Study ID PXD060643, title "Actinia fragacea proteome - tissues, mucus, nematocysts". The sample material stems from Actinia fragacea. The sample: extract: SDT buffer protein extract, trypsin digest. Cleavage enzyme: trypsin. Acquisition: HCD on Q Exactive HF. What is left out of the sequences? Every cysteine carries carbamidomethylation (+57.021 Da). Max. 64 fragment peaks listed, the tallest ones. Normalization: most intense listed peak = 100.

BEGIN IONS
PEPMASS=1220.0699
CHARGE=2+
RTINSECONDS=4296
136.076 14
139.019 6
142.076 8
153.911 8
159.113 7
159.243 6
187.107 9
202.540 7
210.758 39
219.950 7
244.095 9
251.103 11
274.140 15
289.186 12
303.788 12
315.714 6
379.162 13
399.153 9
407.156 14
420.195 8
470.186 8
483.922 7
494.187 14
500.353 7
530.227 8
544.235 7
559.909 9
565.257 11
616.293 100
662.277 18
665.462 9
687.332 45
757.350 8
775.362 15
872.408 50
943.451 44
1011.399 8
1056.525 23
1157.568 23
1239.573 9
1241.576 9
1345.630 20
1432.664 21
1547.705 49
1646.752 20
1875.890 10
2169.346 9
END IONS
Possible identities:
  SVSYQDLVDSGMTLAGQAPDDAAK (confidence 0.99)
Modifications: none; Chemical formula: C102H163N27O40S; Monoisotopic mass: 2438.1271 Da; Mass error: -0.8 ppm; Intensity explained: 72%; Bond coverage: 14 of 23; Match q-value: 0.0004
Labelled peaks: {"136.08": "imm(Y)", "159.11": "a2", "187.11": "b2", "251.10": "internal SY", "274.14": "b3", "289.19": "y3", "379.16": "internal SYQ", "399.15": "internal APDD", "407.16": "internal YQD", "470.19": "internal PDDAA", "494.19": "internal SYQD", "565.26": "b5", "616.29": "y6", "662.28": "b6-H2O", "687.33": "y7", "775.36": "b7-H2O", "872.41": "y9", "943.45": "y10", "1056.53": "y11", "1157.57": "y12", "1345.63": "y14", "1432.66": "y15", "1547.71": "y16", "1646.75": "y17"}